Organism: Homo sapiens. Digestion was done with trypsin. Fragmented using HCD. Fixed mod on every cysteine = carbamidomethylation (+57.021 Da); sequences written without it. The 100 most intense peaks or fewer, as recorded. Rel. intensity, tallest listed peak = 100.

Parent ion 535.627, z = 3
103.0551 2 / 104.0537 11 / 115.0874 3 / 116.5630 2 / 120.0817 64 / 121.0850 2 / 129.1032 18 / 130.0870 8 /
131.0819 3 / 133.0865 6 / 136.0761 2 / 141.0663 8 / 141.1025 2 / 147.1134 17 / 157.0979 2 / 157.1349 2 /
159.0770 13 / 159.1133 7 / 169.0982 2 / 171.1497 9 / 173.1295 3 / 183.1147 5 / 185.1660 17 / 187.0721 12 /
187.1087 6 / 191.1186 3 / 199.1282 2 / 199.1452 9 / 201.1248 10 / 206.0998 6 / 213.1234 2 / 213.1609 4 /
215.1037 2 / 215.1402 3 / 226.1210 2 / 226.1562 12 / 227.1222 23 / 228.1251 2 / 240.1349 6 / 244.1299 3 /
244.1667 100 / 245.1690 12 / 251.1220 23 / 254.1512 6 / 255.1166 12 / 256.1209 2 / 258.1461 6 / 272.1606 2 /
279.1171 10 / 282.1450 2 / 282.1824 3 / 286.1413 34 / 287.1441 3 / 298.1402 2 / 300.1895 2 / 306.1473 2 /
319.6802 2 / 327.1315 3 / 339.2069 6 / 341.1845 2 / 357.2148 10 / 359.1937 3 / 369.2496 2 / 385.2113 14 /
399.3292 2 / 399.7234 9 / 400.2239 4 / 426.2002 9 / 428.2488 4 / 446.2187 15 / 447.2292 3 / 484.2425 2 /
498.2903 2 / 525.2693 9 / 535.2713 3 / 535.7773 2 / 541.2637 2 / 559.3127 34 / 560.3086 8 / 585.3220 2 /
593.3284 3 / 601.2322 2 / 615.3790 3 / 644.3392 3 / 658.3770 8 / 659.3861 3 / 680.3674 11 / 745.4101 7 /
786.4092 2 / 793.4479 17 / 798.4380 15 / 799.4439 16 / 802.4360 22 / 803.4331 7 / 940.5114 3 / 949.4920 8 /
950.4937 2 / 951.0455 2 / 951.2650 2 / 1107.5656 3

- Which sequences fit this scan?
  ADVVISAFGSVLSDPK, 99%

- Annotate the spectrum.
  147.1134: y1 +K
244.1667: y2 +P
359.1937: y3 +D
446.2187: y4 +S
559.3127: y5 +L
658.3770: y6 +V
745.4101: y7 +S
802.4360: y8 +G
949.4920: y9 +F
1107.5656: y11 +SA
187.0721: b2 +AD
286.1413: b3 +V
385.2113: b4 +V
498.2903: b5 +I
585.3220: b6 +S
129.1032: y1-18
130.0870: y1-17
226.1562: y2-18
341.1845: y3-18
215.1037: y4-17(2+)
159.0770: a2
258.1461: a3
357.2148: a4
159.1133: int SV-28
169.0982: int SV-18
171.1497: int VV-28
173.1295: int IS-28
183.1147: int IS-18
185.1660: int VI-28
187.1087: int SV
199.1452: int VV
201.1248: int IS
213.1609: int VI
226.1210: int GSV-18
244.1299: int GSV
254.1512: int ISA-18
272.1606: int ISA
306.1473: int SAF
120.0817: imm(F)
121.0850: imm(F)+i
245.1690: y2+i
287.1441: b3+i
659.3861: y6+i
803.4331: y8+i
950.4937: y9+i

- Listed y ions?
  y1, y2, y3, y4, y5, y6, y7, y8, y9 and y11.